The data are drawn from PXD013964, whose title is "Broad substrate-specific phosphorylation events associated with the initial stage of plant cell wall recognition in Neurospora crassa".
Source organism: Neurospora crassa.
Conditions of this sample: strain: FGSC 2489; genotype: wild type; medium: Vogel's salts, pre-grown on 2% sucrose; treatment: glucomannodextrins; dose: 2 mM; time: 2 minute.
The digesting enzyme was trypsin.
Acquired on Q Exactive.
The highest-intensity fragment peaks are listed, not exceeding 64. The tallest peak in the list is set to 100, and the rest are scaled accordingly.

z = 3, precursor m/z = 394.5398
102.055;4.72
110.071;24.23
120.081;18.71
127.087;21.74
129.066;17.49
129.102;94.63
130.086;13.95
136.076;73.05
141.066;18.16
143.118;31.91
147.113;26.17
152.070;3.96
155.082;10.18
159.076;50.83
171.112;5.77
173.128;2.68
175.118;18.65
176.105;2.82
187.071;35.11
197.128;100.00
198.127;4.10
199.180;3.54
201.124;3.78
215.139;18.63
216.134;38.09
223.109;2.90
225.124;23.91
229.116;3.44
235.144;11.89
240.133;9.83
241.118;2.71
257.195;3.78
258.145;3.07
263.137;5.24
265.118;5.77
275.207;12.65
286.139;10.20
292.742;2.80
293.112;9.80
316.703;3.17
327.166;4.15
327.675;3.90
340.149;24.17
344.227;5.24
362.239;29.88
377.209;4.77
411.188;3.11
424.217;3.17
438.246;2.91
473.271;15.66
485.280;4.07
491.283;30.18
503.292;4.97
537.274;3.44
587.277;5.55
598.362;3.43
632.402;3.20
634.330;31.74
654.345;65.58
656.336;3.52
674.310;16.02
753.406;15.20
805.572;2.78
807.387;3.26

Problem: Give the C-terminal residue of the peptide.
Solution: Residue: lysine (K).

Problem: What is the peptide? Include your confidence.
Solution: ELDAVYESKK
Confidence in the match: high

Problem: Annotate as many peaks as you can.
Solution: y1 at 147.113 | y2 at 275.207 | y3 at 362.239 | y4 at 491.283 | y5 at 654.345 | y5 2+ at 327.675 | y6 at 753.406 | y6 2+ at 377.209 | y1-H2O at 129.102 | y1-NH3 at 130.086 | y2-H2O at 257.195 | y3-H2O at 344.227 | y4-H2O at 473.271 | b2-H2O at 225.124 | b3-H2O at 340.149 | b4-H2O at 411.188 | a1 at 102.055 | a2 at 215.139 | internal DAV at 286.139 | imm(Y) at 136.076

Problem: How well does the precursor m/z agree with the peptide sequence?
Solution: The computed m/z is 394.5398; the error is therefore 0.0 ppm.

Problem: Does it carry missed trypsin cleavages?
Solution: Yes; the enzyme missed 1, after K9.

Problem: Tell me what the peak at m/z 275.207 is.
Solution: The signal at m/z 275.207 corresponds to y2, namely the last 2 residues (KK), charge 1+.